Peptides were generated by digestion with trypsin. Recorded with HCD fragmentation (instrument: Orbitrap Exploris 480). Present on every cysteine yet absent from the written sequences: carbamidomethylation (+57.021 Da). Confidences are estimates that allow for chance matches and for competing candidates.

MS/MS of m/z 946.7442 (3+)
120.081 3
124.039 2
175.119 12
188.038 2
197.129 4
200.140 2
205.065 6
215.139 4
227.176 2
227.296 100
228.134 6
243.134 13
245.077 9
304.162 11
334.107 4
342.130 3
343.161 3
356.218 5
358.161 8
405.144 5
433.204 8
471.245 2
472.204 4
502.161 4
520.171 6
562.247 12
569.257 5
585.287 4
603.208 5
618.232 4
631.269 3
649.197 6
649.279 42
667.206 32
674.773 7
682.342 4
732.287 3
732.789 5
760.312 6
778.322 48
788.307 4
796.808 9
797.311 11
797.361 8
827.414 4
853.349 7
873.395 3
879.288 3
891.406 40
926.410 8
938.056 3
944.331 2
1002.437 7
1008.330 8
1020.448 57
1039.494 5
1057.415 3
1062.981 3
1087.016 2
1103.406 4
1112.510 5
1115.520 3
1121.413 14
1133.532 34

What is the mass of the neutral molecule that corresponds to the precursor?
2837.211 Da; that is (m/z − 1.00728) times 3.

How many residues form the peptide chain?
A total of 24 residues.

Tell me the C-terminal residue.
R, that is, arginine.

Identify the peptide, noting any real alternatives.
* GM[Oxidation]EADM[Oxidation]PDEINIDELLELESEEER (0.99)

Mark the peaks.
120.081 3 n/a
124.039 2 n/a
175.119 12 y1
188.038 2 n/a
197.129 4 n/a
200.140 2 internal IN-CO
205.065 6 b2
215.139 4 internal EI-CO
227.176 2 internal LL
227.296 100 n/a
228.134 6 internal IN
243.134 13 internal EI
245.077 9 internal DE
304.162 11 y2
334.107 4 b3
342.130 3 internal PDE
343.161 3 internal NID
356.218 5 internal ELL
358.161 8 internal DEI
405.144 5 b4
433.204 8 y3
471.245 2 internal IDEL
472.204 4 internal DEIN
502.161 4 b5-H2O
520.171 6 b5
562.247 12 y4
569.257 5 internal PDEIN
585.287 4 n/a
603.208 5 b6-CH4SO
618.232 4 n/a
631.269 3 y5-H2O
649.197 6 b6-H2O
649.279 42 y5
667.206 32 b6
674.773 7 n/a
682.342 4 internal PDEINI
732.287 3 n/a
732.789 5 n/a
760.312 6 y6-H2O
778.322 48 y6
788.307 4 n/a
796.808 9 n/a
797.311 11 n/a
797.361 8 n/a
827.414 4 n/a
853.349 7 n/a
873.395 3 y7-H2O
879.288 3 b8
891.406 40 y7
926.410 8 n/a
938.056 3 n/a
944.331 2 b9-CH4SO
1002.437 7 y8-H2O
1008.330 8 b9
1020.448 57 y8
1039.494 5 n/a
1057.415 3 b10-CH4SO
1062.981 3 n/a
1087.016 2 n/a
1103.406 4 b10-H2O
1112.510 5 n/a
1115.520 3 y9-H2O
1121.413 14 b10
1133.532 34 y9

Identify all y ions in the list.
y1, y2, y3, y4, y5, y6, y7, y8 and y9.